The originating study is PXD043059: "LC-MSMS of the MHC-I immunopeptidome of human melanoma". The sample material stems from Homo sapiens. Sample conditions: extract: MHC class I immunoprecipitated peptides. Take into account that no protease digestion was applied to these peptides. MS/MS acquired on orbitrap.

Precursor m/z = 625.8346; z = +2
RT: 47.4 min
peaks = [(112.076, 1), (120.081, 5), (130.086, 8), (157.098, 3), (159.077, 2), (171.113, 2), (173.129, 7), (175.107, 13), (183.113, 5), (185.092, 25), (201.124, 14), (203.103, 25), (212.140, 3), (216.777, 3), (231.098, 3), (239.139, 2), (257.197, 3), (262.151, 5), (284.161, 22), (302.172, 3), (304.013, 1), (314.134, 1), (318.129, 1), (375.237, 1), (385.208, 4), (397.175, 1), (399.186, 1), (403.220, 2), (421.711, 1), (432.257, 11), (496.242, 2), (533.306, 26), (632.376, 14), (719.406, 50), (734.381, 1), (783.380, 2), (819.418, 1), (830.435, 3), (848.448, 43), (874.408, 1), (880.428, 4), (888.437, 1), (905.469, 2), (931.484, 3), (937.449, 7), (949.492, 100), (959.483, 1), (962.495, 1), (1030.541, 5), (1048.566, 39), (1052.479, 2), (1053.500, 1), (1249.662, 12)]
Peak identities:
y(2)	262.151
y(3)	375.237
y(4)	432.257
y(5)	533.306
y(6)	632.376
y(7)	719.406
y(8)	848.448
y(9)	949.492
y(10)	1048.566
b(2)	203.103
b(3)	302.172
b(4)	403.220
b(8)	819.418
y(8)-H2O	830.435
y(9)-H2O	931.484
b(2)-H2O	185.092
b(3)-H2O	284.161
b(4)-H2O	385.208
a(2)	175.107
int(TG)	159.077
int(GI)	171.113
int(TV-CO)	173.129
int(TV-H2O)	183.113
int(TV)	201.124
int(TE)	231.098
int(TES)	318.129
Interpretation: TTVTESVTGISR
Confidence in the match: 99%
Elemental formula: C51H91N15O21
Calculated mass: 1249.6514 Da
Intensity explained: 85%
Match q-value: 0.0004
Protein match: CD109 antigen (CD109, Q6YHK3)
Species: Homo sapiens
Order taken from the database: S11-R12